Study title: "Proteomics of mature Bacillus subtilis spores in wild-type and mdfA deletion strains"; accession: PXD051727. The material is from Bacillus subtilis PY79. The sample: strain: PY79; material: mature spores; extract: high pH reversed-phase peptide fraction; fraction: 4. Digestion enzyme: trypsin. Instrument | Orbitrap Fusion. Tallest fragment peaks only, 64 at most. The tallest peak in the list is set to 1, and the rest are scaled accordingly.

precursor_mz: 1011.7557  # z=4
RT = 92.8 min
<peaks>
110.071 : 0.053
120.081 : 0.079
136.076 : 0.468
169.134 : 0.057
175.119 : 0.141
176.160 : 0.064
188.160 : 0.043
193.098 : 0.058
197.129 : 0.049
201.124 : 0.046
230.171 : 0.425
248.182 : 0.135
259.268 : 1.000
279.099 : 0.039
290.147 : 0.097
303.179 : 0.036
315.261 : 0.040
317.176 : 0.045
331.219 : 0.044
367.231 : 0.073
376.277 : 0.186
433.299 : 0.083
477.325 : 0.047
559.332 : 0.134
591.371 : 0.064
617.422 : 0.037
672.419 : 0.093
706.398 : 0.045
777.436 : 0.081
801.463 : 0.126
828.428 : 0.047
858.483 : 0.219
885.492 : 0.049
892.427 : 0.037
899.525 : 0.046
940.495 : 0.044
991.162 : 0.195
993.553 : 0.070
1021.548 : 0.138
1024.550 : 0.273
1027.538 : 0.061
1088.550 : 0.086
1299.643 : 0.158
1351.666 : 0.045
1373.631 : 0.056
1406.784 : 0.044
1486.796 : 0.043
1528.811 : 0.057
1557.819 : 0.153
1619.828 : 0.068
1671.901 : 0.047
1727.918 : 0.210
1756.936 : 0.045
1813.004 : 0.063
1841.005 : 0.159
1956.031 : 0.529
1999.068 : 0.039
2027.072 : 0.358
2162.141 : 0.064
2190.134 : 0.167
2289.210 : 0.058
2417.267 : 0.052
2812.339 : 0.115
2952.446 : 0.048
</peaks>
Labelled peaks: [(175.119, "y1 +R"), (290.147, "y2 +D"), (892.427, "y8"), (1088.550, "y10 +PV"), (367.231, "b1 +[TMT6plex]-H"), (1557.819, "b11"), (1727.918, "b13 +LG"), (1841.005, "b14 +L"), (828.428, "y8-CH4SO"), (1024.550, "y10-CH4SO"), (1299.643, "y24-H2O++"), (1813.004, "a14"), (110.071, "imm(H)"), (120.081, "imm(F)"), (136.076, "imm(Y)"), (230.171, "cleaved tag")]
Peptide call: [TMT6plex]-HFYINDRPVGELGLNAYVAGYYDVPVLM[Oxidation]VAGDDR (prob. 60%)